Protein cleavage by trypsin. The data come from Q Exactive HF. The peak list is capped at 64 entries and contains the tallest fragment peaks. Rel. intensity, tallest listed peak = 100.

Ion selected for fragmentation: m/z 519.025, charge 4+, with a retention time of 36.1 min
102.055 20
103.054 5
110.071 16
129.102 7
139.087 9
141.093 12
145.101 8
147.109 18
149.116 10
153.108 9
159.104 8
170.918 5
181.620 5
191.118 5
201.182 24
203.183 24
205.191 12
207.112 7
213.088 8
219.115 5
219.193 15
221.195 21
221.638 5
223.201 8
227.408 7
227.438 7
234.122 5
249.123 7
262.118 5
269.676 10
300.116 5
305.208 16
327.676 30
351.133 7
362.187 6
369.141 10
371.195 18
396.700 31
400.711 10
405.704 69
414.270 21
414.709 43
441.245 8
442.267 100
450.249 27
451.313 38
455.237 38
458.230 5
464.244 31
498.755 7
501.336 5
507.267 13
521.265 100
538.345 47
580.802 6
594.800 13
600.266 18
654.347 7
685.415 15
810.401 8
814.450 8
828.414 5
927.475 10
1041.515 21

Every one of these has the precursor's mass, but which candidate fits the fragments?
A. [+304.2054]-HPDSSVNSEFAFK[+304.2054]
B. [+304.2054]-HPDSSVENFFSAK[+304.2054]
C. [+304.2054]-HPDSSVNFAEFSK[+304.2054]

Best fit: C
The counts of b and y ions that match are 12 for A, 10 for B and 17 for C.

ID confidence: firm, 99%
Assignments:
102.055  immonium E
110.071  immonium H
221.638  b(1)^2
234.122  NF-CO internal
262.118  NF internal
269.676  y(2)^2
300.116  PDS internal
305.208  intact tag
327.676  b(3)^2
362.187  b(4)-H2O^2
371.195  b(4)^2
405.704  b(5)-H2O^2
414.270  a(1)
414.709  b(5)^2
442.267  b(1)
451.313  y(1)
455.237  b(6)-H2O^2
464.244  b(6)^2
521.265  b(7)^2
538.345  y(2)
594.800  b(8)^2
654.347  b(3)
685.415  y(3)
810.401  b(5)-H2O
814.450  y(4)
828.414  b(5)
927.475  b(6)
1041.515  b(7)